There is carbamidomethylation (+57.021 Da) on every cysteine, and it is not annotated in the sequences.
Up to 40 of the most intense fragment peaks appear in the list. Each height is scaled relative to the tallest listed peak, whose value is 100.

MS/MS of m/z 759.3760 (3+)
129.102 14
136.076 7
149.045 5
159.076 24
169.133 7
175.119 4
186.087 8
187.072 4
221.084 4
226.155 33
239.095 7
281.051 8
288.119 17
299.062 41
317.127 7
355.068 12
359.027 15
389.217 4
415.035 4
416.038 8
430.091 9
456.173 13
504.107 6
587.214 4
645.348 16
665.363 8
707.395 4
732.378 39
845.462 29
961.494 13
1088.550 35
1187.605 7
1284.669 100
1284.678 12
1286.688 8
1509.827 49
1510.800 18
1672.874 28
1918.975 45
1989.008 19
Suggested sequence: TGEANMYPKPVQDLSGWNIR
Conf.: firm
Mods: none; Chemical formula: C100H154N28O31S; Calculated monoisotopic mass: 2275.1056 Da; Mass error: +0.3 ppm; Matched intensity: 65%; Backbone bonds with an ion: 11 of 19; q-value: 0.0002
Annotation: y(1) (175.119), y(5) (645.348), y(6) (732.378), y(7) (845.462), y(9) (1088.550), y(10) (1187.605), y(11) (1284.669), y(13) (1509.827), y(14) (1672.874), y(17) (1989.008), b(2) (159.076), b(3) (288.119), b(5)-NH3 (456.173), b(6)-NH3 (587.214), int(AN) (186.087), int(GE) (187.072), int(PK) (226.155), int(ANM) (317.127), int(YPK) (389.217), int(PKPVQD) (665.363), Imm-Y (136.076)

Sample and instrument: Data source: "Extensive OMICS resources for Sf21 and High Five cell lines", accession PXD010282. The study's record names Spodoptera frugiperda and Trichoplusia ni. Sample details: strain: High Five; material: cells; extract: tryptic peptides, high pH reversed-phase prefractionated; method: MaxQuant Andromeda peak list, HCD FTMS. The protease here was trypsin. Charge deconvolution was applied to those fragments whose charge was readable.